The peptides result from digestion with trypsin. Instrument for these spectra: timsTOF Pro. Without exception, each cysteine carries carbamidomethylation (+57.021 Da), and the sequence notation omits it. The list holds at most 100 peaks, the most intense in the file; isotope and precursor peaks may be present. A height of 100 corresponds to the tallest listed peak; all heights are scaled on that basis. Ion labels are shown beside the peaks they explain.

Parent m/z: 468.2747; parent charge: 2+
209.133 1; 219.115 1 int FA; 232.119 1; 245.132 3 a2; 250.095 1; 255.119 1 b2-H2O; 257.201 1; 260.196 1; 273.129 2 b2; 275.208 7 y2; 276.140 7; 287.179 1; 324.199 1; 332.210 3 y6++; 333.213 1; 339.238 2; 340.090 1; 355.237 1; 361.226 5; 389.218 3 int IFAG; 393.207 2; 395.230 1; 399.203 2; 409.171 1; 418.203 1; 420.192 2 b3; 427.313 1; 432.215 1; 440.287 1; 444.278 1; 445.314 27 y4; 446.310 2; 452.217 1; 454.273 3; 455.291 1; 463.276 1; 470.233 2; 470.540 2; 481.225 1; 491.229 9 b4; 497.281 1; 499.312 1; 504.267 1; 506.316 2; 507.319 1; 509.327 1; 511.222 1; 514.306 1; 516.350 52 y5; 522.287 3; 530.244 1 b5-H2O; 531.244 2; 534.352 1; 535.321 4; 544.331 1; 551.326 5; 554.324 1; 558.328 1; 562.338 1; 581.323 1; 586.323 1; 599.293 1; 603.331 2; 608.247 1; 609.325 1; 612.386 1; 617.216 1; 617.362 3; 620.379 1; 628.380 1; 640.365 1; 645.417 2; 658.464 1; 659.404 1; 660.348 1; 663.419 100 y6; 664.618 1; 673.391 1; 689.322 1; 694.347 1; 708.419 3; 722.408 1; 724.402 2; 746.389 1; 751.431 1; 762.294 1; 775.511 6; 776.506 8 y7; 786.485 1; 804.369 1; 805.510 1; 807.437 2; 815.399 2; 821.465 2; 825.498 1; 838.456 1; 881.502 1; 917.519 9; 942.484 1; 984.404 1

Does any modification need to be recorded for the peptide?
Yes, specifically formylation on the N-terminus.

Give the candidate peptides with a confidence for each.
{"[Formyl]-MIFAGIKK": "85%"}

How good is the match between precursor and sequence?
Calc. m/z 468.2728, error +4.1 ppm.

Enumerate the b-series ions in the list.
b2, b3 and b4.

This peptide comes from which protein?
Cytochrome c, testis-specific (Cyct, P00015), residues 81 to 88 (not unique: other genes encoding it, 3).

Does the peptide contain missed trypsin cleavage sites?
Missed after K7; count 1.